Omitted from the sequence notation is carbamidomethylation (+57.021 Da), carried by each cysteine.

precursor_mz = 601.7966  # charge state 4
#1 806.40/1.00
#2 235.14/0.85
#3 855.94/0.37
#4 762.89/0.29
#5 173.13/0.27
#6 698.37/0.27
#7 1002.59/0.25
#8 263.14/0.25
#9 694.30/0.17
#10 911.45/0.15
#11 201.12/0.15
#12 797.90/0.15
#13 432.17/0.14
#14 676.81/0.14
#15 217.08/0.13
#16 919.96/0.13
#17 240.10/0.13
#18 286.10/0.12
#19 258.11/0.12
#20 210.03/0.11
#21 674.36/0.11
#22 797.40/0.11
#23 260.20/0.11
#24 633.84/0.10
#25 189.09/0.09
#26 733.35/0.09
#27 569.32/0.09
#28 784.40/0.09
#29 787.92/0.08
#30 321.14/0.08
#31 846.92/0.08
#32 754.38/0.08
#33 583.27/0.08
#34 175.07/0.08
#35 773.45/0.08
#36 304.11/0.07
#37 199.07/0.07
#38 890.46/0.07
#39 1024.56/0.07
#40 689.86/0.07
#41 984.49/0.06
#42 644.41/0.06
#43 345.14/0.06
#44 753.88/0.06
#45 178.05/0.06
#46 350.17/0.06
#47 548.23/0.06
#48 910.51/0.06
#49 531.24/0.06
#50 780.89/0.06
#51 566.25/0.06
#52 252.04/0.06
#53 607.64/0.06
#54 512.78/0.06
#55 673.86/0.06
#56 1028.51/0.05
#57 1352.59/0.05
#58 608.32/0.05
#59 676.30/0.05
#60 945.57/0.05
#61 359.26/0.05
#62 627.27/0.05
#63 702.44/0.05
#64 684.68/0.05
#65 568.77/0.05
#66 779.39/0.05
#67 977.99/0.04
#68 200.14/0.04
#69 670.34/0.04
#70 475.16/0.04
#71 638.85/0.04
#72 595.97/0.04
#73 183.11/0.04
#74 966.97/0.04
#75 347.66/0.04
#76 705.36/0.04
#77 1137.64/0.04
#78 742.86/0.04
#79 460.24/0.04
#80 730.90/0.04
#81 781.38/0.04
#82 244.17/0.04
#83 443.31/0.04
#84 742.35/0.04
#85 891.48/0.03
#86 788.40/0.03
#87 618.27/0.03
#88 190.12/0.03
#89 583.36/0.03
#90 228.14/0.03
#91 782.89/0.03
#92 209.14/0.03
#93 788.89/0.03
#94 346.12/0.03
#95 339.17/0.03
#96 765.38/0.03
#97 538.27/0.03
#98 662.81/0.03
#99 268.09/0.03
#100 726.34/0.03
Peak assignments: 260.20: y2+ +LK, 359.26: y3+ +V, 644.41: y5+ +RE, 773.45: y6+ +E, 910.51: y7+ +H, 1024.56: y8+ +N, 512.78: y8++, 1137.64: y9+ +I, 569.32: y9++, 633.84: y10++ +E, 698.37: y11++ +E, 762.89: y12++ +E, 806.40: y13++ +S, 855.94: y14++ +V, 919.96: y15++ +Q, 984.49: y16++ +E, 263.14: b2+ +YV, 350.17: b3+ +S, 566.25: b5+ +SE, 694.30: b6+ +Q, 689.86: y11-NH3++, 753.88: y12-H2O++, 797.40: y13-H2O++, 797.90: y13-NH3++, 846.92: y14-H2O++, 911.45: y15-NH3++, 548.23: b5-H2O+, 676.30: b6-H2O+, 235.14: a2+, 175.07: int SS, 189.09: int SE-CO, 199.07: int SE-H2O, 200.14: int QV-CO, 217.08: int SE, 228.14: int QV, 240.10: int EQ-H2O, 258.11: int EQ, 286.10: int SSE-H2O, 304.11: int SSE, 345.14: int SEQ, 346.12: int SEE, 432.17: int SSEQ, 475.16: int SEEE, 754.38: y12-H2O++ isotope
Top candidate: YVSSEQVSEEEINHEREVLK (confidence 99%)
PTMs: none
Molecular formula: C102H162N28O39
Monoisotopic mass: 2403.1554 Da
Precursor mass error: +0.8 ppm
Backbone bonds with an ion: 16 of 19
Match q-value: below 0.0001
Protein's organism: Staphylococcus aureus
Neutral mass: 2403.157 Da

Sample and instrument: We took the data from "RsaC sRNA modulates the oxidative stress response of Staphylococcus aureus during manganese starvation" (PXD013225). Origin (species): Staphylococcus aureus. Experimental condition: material: cytoplasmic proteins; method: label-free nanoLC-MS/MS. Proteolysis was carried out with trypsin.